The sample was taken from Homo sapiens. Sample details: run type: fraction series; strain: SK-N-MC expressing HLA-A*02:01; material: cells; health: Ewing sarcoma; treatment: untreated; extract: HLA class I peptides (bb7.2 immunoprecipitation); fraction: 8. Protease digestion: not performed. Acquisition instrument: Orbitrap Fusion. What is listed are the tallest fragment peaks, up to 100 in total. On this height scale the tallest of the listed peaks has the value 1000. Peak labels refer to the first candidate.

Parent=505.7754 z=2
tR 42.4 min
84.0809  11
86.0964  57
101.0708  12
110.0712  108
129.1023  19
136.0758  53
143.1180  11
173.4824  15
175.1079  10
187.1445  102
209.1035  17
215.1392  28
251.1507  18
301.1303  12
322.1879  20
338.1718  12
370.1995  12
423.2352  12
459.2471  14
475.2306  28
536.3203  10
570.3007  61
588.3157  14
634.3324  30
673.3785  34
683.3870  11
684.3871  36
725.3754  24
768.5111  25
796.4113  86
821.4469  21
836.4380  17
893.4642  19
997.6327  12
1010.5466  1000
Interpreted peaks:
86.0964  L/I immonium
110.0712  H immonium
136.0758  Y immonium
175.1079  y2
187.1445  a2
215.1392  b2
322.1879  LAH internal
338.1718  y3
423.2352  b4
459.2471  AHIH internal
475.2306  y4
536.3203  b5
588.3157  y5
673.3785  b6
725.3754  y6
796.4113  y7
836.4380  b7
893.4642  b8
1010.5466  precursor
What it could be:
1) TLAHIHYGV | firm
Modifications: none | Elemental formula: C47H71N13O12 | Monoisotopic mass: 1009.5345 Da | Mass error: +1.7 ppm | Matched intensity: 84% | Backbone bonds with an ion: 7 of 8 | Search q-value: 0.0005 | Source protein: Ethanolaminephosphotransferase 1 (SELENOI, Q9C0D9) | Position in protein: 355-363 | Protein's organism: Homo sapiens | Order not shown by the fragments: T1-L2